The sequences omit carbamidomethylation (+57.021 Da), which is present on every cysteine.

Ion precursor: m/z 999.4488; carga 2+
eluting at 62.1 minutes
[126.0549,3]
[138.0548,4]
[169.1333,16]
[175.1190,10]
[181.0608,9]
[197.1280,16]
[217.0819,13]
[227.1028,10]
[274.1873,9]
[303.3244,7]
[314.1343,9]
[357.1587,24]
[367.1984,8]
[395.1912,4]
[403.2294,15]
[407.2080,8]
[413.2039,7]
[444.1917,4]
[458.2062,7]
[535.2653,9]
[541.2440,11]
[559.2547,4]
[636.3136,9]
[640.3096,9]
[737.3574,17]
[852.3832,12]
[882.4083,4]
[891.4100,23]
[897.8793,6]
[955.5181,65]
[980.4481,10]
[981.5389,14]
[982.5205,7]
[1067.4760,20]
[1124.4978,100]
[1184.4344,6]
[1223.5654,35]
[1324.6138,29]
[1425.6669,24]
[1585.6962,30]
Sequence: SEPVCTTVGSQDTTGAMTR (99%)
Modified residues: only the fixed ones
Elemental formula: C78H132N24O33S2
Calculated mass: 1996.8830 Da
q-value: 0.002
Cleavage: one end was not made by the enzyme
Residues whose order the peaks leave open: S1-E2, G15-A16, M17-T18
Labelled peaks: 175.12 [y1+ +R], 407.21 [y3+ +MT], 535.27 [y5+ +GA], 636.31 [y6+ +T], 737.36 [y7+ +T], 852.38 [y8+ +D], 980.45 [y9+ +Q], 1067.48 [y10+ +S], 1124.50 [y11+ +G], 1223.57 [y12+ +V], 1324.61 [y13+ +T], 1425.67 [y14+ +T], 1585.70 [y15+ +C], 891.41 [y17++ +PV], 217.08 [b2+ +SE], 314.13 [b3+ +P], 413.20 [b4+ +V], 882.41 [y17-H2O++], 395.19 [b4-H2O+], 169.13 [internal-PV-CO], 197.13 [internal-PV], 227.10 [internal-EP], 357.16 [internal-PVC], 458.21 [internal-PVCT], 559.25 [internal-PVCTT]

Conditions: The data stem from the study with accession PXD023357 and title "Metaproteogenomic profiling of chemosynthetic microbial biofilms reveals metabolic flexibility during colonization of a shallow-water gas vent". Recorded for this sample: organism: microbial mat metagenome (Epsilon- and Gammaproteobacteria); material: filamentous microbial biofilm; setting: shallow-water marine gas vent, about 3 m depth; extract: total protein, Laemmli buffer and urea, in-gel trypsin digest; method: label-free nanoLC-MS/MS, C18, Q Exactive HF, data-dependent acquisition. Digestion: trypsin.